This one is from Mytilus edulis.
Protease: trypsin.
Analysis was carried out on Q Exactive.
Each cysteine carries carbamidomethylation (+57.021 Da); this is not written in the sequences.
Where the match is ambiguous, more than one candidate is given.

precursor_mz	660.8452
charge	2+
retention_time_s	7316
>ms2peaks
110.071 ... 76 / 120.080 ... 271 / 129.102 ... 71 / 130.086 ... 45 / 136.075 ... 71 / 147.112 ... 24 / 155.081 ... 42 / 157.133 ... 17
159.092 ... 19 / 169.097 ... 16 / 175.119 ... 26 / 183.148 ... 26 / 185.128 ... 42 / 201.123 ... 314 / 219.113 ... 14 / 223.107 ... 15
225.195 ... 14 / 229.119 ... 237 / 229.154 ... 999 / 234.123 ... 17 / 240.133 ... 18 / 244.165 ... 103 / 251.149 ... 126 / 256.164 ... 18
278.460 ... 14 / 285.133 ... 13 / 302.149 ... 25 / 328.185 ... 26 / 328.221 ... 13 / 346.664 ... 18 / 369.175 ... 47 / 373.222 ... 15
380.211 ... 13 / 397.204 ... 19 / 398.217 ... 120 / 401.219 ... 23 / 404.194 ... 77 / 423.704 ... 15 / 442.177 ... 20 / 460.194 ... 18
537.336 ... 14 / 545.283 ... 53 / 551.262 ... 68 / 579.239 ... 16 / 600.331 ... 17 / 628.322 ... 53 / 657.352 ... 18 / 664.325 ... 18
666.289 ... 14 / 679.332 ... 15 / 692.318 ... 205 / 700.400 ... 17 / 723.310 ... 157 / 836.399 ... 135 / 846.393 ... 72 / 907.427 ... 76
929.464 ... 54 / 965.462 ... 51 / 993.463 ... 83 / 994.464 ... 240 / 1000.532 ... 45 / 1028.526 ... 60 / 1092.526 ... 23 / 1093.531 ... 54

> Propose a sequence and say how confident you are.
LHFFM[Oxidation]PGFVPL [99%]

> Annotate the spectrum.
229.154  y2
120.080  immonium F
692.318  b5
251.149  b2
398.217  b3
993.463  b8
110.071  immonium H
846.393  b7
1028.526  b9-CH4SO
929.464  b8-CH4SO
545.283  b4
628.322  b5-CH4SO
965.462  a8
155.081  int. PG
302.149  int. PGF
401.219  int. PGFV
1092.526  b9
442.177  int. FFM[Oxidation]
664.325  a5
346.664  b5++
579.239  int. HFFM[Oxidation]
423.704  b7++
328.221  y3
380.211  b3-H2O
285.133  int. HF

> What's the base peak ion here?
That's y2 at m/z 229.154, in other words the last 2 residues (PL), charge 1+.

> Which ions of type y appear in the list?
y2 and y3.

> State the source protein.
Tubulin beta chain (MEDL_15658, A0A8S3R2Q5), residues 267 to 277; the same sequence is also encoded elsewhere (other genes: 3).